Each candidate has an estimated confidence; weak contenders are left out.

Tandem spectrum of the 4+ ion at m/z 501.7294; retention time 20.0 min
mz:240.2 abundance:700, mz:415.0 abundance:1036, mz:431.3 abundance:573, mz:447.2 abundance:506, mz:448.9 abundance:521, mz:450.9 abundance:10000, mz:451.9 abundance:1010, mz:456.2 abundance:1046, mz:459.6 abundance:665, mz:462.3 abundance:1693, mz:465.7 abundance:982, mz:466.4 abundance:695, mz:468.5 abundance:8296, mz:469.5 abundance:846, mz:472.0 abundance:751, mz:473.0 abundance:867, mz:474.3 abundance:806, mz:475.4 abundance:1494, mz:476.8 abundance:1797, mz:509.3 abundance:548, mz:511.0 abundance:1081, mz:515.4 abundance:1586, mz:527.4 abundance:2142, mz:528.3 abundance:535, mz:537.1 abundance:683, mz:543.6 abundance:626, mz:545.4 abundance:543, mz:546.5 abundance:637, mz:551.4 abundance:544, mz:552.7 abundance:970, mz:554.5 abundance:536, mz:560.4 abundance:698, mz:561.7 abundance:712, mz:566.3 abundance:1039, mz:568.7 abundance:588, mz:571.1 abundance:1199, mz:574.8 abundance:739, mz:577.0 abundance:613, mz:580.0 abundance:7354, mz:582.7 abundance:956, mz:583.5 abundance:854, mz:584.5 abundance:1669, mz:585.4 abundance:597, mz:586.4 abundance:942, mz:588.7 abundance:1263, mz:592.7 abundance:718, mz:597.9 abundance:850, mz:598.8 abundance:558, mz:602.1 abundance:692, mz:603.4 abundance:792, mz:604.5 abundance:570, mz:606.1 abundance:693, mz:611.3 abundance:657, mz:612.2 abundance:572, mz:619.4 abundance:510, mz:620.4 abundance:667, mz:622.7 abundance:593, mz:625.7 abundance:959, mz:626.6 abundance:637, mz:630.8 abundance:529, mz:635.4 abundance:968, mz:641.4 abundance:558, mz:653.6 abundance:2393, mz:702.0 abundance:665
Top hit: EKSEAGPM(ox)EEPRPC(cam)SAGR
Match probability: 99%
Alternative assignments: -
Modifications: oxidation on M8 and carbamidomethylation on C14 | Precursor error: +2.4 ppm | Protein match: Inhibitory synaptic factor 2A (Insyn2a, Q3USH1) | Protein's organism: Mus musculus | Measured neutral mass: 2002.888 Da | Residues the ladder does not order: E1-E4, P11-R18
Fragment assignments: 450.9 = y8^2, 456.2 = b4-H2O, 468.5 = y12^3, 474.3 = b4, 515.4 = y9^2, 545.4 = b5, 552.7 = b10^2, 580.0 = y10^2, 653.6 = y11^2

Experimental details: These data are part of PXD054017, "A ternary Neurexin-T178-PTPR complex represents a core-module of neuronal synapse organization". The study's record names Mus musculus and Rattus norvegicus. Experimental condition: material: brain membrane fraction; treatment: control IgG affinity purification; method: Orbitrap Elite, CID top10. Protease: trypsin. Precursors were fragmented using CID. Fragment tolerance: 0.5 m/z.